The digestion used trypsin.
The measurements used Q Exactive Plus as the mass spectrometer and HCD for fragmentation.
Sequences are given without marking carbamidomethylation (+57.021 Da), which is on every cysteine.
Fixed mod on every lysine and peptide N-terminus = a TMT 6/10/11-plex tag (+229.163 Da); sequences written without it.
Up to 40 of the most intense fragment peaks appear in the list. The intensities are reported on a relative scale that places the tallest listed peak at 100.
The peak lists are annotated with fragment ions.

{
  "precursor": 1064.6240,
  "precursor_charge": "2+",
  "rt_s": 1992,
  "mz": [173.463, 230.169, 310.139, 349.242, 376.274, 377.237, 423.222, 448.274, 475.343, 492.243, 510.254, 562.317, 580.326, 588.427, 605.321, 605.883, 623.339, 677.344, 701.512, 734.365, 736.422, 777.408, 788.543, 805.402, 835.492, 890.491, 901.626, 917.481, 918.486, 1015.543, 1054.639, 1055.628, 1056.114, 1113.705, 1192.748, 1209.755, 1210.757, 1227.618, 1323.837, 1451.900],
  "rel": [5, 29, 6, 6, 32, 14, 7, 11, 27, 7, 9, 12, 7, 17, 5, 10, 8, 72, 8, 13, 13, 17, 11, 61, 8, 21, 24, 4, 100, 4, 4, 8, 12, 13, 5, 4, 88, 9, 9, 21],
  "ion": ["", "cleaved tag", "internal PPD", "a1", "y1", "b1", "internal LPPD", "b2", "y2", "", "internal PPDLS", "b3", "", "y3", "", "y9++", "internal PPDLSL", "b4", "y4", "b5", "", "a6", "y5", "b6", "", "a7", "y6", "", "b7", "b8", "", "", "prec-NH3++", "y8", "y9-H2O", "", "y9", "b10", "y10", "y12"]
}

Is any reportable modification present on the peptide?
Yes, this peptide has deamidation on N4.

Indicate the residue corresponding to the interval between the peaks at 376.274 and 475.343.
Taking the difference yields 99.069, in agreement with valine (V), residue mass 99.068.

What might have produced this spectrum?
* FANN(deam)GALPPDLSLIVK (0.99)